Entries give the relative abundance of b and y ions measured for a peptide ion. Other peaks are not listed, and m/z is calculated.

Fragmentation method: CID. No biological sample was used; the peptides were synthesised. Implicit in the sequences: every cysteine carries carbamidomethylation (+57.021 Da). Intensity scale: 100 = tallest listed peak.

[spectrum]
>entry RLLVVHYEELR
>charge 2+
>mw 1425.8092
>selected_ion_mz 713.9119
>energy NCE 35
ProductMz | Intensity | ion
----- | ----- | -----
270.192 | 7 | b2
288.203 | 64 | y2
355.179 | 9 | y5++
359.740 | 12 | b6++
383.277 | 3 | b3
417.246 | 38 | y3
423.709 | 12 | y6++
441.271 | 14 | b7++
473.243 | 7 | y7++
482.345 | 14 | b4
505.793 | 29 | b8++
522.777 | 12 | y8++
546.288 | 10 | y4
570.314 | 86 | b9++
579.319 | 12 | y9++
581.413 | 79 | b5
626.856 | 33 | b10++
635.861 | 24 | y10++
709.352 | 5 | y5
718.472 | 19 | b6
846.410 | 38 | y6
881.536 | 22 | b7
945.479 | 33 | y7
1010.578 | 50 | b8
1044.547 | 21 | y8
1139.621 | 100 | b9
1157.631 | 34 | y9
1252.705 | 47 | b10
1270.715 | 47 | y10

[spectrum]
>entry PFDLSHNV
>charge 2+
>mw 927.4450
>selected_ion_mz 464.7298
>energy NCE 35
ProductMz | Intensity | ion
----- | ----- | -----
228.614 | 6 | y4++
232.129 | 10 | y2
245.128 | 24 | b2
342.669 | 1 | y6++
349.169 | 10 | b6++
360.155 | 31 | b3
369.188 | 12 | y3
406.190 | 85 | b7++
416.203 | 15 | y7++
456.220 | 100 | y4
473.239 | 6 | b4
560.271 | 3 | b5
569.304 | 28 | y5
684.331 | 76 | y6
697.330 | 13 | b6
811.373 | 10 | b7
831.400 | 18 | y7

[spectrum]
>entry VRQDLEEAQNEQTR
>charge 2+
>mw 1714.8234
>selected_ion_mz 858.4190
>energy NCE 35
ProductMz | Intensity | ion
----- | ----- | -----
256.177 | 4 | b2
276.167 | 1 | y2
384.235 | 4 | b3
404.225 | 14 | y3
499.262 | 73 | b4
533.268 | 6 | y4
612.346 | 11 | b5
647.311 | 13 | y5
656.810 | 3 | b11++
741.389 | 40 | b6
771.363 | 1 | b13++
775.369 | 12 | y6
808.885 | 4 | y13++
846.406 | 50 | y7
870.432 | 31 | b7
941.469 | 14 | b8
975.449 | 50 | y8
1069.527 | 19 | b9
1104.492 | 29 | y9
1183.570 | 12 | b10
1217.576 | 100 | y10
1312.613 | 27 | b11
1332.603 | 15 | y11
1440.671 | 8 | b12
1460.661 | 15 | y12
1541.719 | 6 | b13

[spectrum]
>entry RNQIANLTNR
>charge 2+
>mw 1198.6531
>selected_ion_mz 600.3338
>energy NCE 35
ProductMz | Intensity | ion
----- | ----- | -----
175.119 | 9 | y1
271.151 | 5 | b2
289.162 | 5 | y2
292.169 | 2 | b5++
344.690 | 1 | y6++
349.191 | 2 | b6++
390.210 | 9 | y3
399.210 | 11 | b3
405.733 | 5 | b7++
456.257 | 5 | b8++
503.294 | 10 | y4
512.294 | 26 | b4
513.278 | 7 | b9++
522.283 | 3 | y9++
583.331 | 100 | b5
617.337 | 10 | y5
688.374 | 32 | y6
697.374 | 33 | b6
801.458 | 23 | y7
810.458 | 40 | b7
911.506 | 31 | b8
929.516 | 31 | y8
1025.549 | 52 | b9
1043.559 | 68 | y9

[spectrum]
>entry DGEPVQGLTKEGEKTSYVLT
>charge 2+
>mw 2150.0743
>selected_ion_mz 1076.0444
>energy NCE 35
ProductMz | Intensity | ion
----- | ----- | -----
332.218 | 1 | y3
399.151 | 3 | b4
495.281 | 7 | y4
498.219 | 14 | b5
563.785 | 1 | y10++
582.313 | 1 | y5
626.278 | 16 | b6
627.832 | 3 | y11++
678.356 | 3 | y12++
683.299 | 9 | b7
734.868 | 3 | b14++
763.409 | 2 | y14++
785.391 | 7 | b15++
796.384 | 23 | b8
811.456 | 18 | y7
827.438 | 6 | y15++
828.907 | 5 | b16++
876.973 | 6 | y16++
897.431 | 16 | b9
910.439 | 19 | b17++
925.499 | 90 | y17++
940.499 | 4 | y8
959.973 | 66 | b18++
990.020 | 11 | y18++
997.520 | 19 | y9
1016.515 | 100 | b19++
1018.531 | 93 | y19++
1025.526 | 16 | b10
1126.563 | 15 | y10
1154.569 | 26 | b11
1211.590 | 7 | b12
1254.658 | 14 | y11
1340.633 | 33 | b13
1355.705 | 25 | y12
1468.789 | 26 | y13
1525.811 | 26 | y14
1569.776 | 6 | b15
1653.869 | 4 | y15
1656.807 | 4 | b16
1819.871 | 2 | b17
1849.991 | 1 | y17

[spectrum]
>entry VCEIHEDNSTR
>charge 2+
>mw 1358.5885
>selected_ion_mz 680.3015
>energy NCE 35
ProductMz | Intensity | ion
----- | ----- | -----
260.106 | 11 | b2
276.167 | 1 | y2
363.199 | 3 | y3
389.149 | 18 | b3
429.689 | 7 | y7++
477.242 | 28 | y4
486.231 | 7 | y8++
502.233 | 8 | b4
542.722 | 3 | b9++
550.752 | 9 | y9++
592.269 | 16 | y5
593.246 | 4 | b10++
630.767 | 32 | y10++
639.292 | 19 | b5
721.311 | 37 | y6
768.334 | 13 | b6
858.370 | 100 | y7
883.361 | 14 | b7
971.454 | 19 | y8
997.404 | 4 | b8
1084.436 | 3 | b9
1100.497 | 16 | y9
1185.484 | 3 | b10

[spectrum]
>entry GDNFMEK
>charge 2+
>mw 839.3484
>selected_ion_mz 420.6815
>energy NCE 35
ProductMz | Intensity | ion
----- | ----- | -----
147.113 | 50 | y1
173.056 | 31 | b2
276.155 | 46 | y2
277.636 | 12 | y4++
287.099 | 6 | b3
334.657 | 21 | y5++
392.171 | 49 | y6++
407.196 | 46 | y3
434.167 | 16 | b4
554.264 | 35 | y4
565.208 | 19 | b5
668.307 | 93 | y5
694.250 | 100 | b6

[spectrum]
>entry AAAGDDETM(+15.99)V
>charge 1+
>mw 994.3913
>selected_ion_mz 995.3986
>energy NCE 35
ProductMz | Intensity | ion
----- | ----- | -----
366.169 | 7 | y3
495.212 | 3 | y4
501.194 | 7 | b6
610.239 | 8 | y5
630.237 | 25 | b7
725.266 | 4 | y6
731.284 | 36 | b8
782.287 | 26 | y7
853.324 | 100 | y8
878.320 | 67 | b9
924.362 | 4 | y9

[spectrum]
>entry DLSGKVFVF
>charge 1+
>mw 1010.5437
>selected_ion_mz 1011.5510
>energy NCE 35
ProductMz | Intensity | ion
----- | ----- | -----
373.172 | 1 | b4
501.267 | 8 | b5
600.335 | 28 | b6
696.408 | 4 | y6
747.404 | 30 | b7
783.440 | 5 | y7
846.472 | 100 | b8
896.524 | 10 | y8